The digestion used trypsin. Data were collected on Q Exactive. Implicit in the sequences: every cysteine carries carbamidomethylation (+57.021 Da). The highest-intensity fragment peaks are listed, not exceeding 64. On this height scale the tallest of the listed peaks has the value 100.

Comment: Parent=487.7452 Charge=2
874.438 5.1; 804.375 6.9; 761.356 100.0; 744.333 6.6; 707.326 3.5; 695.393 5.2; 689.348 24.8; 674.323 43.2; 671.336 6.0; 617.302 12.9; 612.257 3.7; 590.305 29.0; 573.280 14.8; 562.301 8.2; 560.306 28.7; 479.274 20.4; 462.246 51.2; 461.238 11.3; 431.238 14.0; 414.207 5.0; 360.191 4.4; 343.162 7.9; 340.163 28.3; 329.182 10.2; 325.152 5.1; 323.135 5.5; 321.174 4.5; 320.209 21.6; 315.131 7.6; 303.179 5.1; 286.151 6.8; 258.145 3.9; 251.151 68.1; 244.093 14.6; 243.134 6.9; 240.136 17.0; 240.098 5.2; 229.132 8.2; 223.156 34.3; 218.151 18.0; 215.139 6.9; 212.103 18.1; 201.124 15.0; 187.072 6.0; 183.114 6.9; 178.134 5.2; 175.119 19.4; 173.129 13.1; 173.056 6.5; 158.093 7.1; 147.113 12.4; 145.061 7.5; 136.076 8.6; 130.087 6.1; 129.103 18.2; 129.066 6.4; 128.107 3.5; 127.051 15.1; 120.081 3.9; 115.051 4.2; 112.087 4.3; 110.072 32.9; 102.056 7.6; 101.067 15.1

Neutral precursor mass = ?
Result 973.476 Da; calc: (m/z − 1.00728) × 2.

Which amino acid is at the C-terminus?
It is lysine (K).

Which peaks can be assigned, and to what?
147.11 y1 +K, 218.15 y2 +A, 461.24 y4 +NE, 560.31 y5 +V, 689.35 y6 +E, 173.06 b2 +GD, 129.10 y1-H2O, 130.09 y1-NH3, 201.12 y2-NH3, 329.18 y3-H2O, 671.34 y6-H2O, 145.06 a2, 258.15 a3, 102.06 Imm-E

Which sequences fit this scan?
  GDLEVNEAK (prob. 99%)
Another precursor seems to contribute: HLPNQLSGGEQQR (3+), giving 175.12 y1, 251.15 b2, 303.18 y2, 431.24 y3, 462.25 b4, 590.31 b5, 617.30 y5, 674.32 y6, 761.36 y7, 874.44 y8